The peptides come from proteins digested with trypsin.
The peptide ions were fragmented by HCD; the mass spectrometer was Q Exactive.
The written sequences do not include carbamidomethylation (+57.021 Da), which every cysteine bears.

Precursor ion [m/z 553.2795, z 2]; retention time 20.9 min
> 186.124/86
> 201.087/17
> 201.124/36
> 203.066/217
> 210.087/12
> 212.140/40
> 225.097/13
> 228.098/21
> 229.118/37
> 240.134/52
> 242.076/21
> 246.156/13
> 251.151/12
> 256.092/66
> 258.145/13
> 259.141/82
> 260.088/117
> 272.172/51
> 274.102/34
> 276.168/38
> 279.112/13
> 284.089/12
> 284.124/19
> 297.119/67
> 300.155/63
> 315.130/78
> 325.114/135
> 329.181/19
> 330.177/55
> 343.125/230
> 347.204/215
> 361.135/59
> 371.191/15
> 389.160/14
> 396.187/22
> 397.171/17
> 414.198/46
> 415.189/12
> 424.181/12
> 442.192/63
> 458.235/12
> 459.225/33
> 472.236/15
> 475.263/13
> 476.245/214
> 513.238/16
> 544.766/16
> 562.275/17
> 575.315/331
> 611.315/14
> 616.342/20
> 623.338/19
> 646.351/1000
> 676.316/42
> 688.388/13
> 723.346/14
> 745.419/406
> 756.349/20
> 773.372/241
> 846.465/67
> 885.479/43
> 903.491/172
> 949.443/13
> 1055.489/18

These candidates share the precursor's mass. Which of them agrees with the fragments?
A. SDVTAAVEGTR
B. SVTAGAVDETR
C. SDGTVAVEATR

It is C, SDGTVAVEATR. Matched b and y fragment ions: 4 for A, 1 for B and 11 for C.

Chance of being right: 99%
Marked peaks: internal-EA (201.087), internal-TV (201.124), b2+ (203.066), internal-VE (229.118), internal-GTV-H2O (240.134), b3-H2O+ (242.076), internal-DGT-H2O (256.092), internal-GTV (258.145), y2-NH3+ (259.141), b3+ (260.088), internal-DGT (274.102), y2+ (276.168), internal-AVE (300.155), internal-GTVA (329.181), y3-NH3+ (330.177), b4-H2O+ (343.125), y3+ (347.204), b4+ (361.135), internal-AVEA (371.191), b5-H2O+ (442.192), y4-H2O+ (458.235), y4+ (476.245), precursor-NH3++ (544.766), y5+ (575.315), y6+ (646.351), y7+ (745.419), y8+ (846.465), y9-H2O+ (885.479), y9+ (903.491)